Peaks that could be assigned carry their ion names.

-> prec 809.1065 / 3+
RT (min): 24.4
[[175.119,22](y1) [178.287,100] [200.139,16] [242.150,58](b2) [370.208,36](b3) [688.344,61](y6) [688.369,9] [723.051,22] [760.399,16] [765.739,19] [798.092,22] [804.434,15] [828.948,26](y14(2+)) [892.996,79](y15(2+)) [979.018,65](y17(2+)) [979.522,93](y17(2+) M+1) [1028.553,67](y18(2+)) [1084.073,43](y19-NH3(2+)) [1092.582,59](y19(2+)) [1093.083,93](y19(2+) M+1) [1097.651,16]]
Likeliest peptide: LQQVGDKPRPKTLFEPGEMVR, probability 90%
Mods: none; Molecular formula: C107H177N31O31S; Calculated mass: 2424.2947 Da; Mass error: +1.2 ppm; Explained intensity: 75%; Backbone bonds with an ion: 7 of 20; Protein match: Transcription termination/antitermination protein NusG (nusG, P0AFG1); Position in protein: 115-135; Order not fixed by the main ion series: L1-Q2, G5-D6, P8-E15, P16-V20

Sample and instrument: Species of origin: Escherichia coli. Recorded for this sample: run type: fraction series; strain: K12; material: affinity pull-down eluate from cell lysate; genotype: SPA-tagged nusG; treatment: anti-FLAG pull-down, bait NusG; extract: sulfo-SDA crosslinked tryptic peptides, peptide size exclusion fraction; fraction: SEC fraction 08. Proteolysis was carried out with trypsin. The instrument in this experiment was Orbitrap Fusion Lumos.